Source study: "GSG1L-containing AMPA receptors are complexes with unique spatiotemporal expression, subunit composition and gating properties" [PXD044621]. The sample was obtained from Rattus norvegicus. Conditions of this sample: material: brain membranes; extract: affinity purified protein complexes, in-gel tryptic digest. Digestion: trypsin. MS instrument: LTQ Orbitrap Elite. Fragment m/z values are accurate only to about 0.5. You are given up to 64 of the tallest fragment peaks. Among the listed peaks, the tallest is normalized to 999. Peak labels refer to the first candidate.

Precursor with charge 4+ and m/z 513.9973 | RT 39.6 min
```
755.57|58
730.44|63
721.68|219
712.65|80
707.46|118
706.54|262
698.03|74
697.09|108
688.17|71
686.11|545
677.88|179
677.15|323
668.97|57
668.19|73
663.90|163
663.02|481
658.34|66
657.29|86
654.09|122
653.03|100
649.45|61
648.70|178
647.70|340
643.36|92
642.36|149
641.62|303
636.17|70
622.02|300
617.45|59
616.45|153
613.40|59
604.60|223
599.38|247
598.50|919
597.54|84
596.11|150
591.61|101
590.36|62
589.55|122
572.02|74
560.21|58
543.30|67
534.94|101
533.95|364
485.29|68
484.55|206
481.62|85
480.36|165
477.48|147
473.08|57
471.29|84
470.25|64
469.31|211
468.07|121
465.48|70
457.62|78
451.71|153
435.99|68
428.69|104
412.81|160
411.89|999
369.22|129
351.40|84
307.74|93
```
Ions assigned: {"411.89": "y6 2+", "533.95": "y8 2+ +ED", "598.50": "y9 2+ +E", "663.02": "y10 2+ +E", "706.54": "y11 2+ +S", "647.70": "y16 3+", "543.30": "b5", "642.36": "b6 +V", "616.45": "b11 2+"}
Proposed sequence: IEKGDVSEEEDFRLAC(+57.02)R
Estimated confidence: 0.99
Alternatives: -
Modifications: carbamidomethylation on C16
Formula: C85H137N25O32S
From protein: Germ cell-specific gene 1-like protein (Gsg1l, D3ZK93)
Residues: 268-284
Residues whose order the peaks leave open: E2-D5, E10-D11, F12-R17